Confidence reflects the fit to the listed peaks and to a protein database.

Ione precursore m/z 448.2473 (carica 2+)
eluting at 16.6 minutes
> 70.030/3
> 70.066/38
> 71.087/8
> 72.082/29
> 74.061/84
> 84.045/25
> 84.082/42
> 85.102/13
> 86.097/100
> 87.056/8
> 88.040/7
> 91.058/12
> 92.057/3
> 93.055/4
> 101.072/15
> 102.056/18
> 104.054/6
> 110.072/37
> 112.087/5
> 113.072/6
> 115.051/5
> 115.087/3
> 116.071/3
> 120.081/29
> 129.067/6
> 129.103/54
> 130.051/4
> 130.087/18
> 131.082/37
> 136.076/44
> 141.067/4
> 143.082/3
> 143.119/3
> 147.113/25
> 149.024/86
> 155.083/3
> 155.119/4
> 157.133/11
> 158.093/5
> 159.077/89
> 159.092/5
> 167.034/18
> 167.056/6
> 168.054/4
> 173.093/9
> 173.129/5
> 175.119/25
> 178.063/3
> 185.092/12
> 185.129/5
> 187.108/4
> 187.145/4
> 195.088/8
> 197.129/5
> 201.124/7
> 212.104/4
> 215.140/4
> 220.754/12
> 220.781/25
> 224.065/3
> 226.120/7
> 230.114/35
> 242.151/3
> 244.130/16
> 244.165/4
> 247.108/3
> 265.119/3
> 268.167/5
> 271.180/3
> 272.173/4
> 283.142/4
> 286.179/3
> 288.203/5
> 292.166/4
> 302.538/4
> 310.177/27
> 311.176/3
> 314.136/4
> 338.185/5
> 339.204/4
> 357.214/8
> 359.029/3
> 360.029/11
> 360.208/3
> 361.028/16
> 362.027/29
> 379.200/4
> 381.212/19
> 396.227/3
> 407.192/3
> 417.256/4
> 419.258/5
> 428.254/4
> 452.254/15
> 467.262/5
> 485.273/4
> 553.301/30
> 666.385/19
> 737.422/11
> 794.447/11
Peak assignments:
74.061 → a1
84.082 → immonium K-NH3
86.097 → immonium L/I
101.072 → internal-GA-CO
115.087 → internal-AA-CO
129.067 → internal-GA
129.103 → y1-H2O
130.087 → y1-NH3
131.082 → a2
136.076 → immonium Y
141.067 → b2-H2O
143.082 → internal-AA
147.113 → y1
155.083 → internal-TA-H2O
157.133 → internal-AL-CO
159.077 → b2
173.093 → internal-TA
185.129 → internal-AL
187.145 → internal-LT-CO
197.129 → internal-LT-H2O
212.104 → b3-H2O
215.140 → internal-LT
226.120 → internal-TAA-H2O
230.114 → b3
242.151 → internal-GAL
244.130 → internal-TAA
268.167 → internal-ALT-H2O
286.179 → internal-ALT
292.166 → y2-H2O
310.177 → y2
357.214 → internal-ALTA
360.208 → y7-H2O 2+
381.212 → y3
407.192 → internal-TAAY
452.254 → y4
553.301 → y5
666.385 → y6
737.422 → y7
794.447 → y8
Putative IDs:
1. TGALTAAYK (confidence 0.99)
Modifications: none | Monoisotopic mass: 894.4811 Da | Precursor mass error: -1.2 ppm | Intensity explained: 56% | Bonds covered: 8 of 8 | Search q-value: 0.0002

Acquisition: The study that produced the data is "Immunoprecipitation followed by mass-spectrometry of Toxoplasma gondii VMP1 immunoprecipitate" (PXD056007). Biological source: Toxoplasma gondii RH. Sample details: strain: RH TIR1; material: tachyzoites grown in human foreskin fibroblasts; genotype: VMP1 auxin-inducible degron, HA-tagged; treatment: no auxin (IAA); time: 48 h post-infection; extract: anti-HA immunoprecipitate. The peptides come from proteins digested with trypsin. Measured on Q Exactive HF (HCD).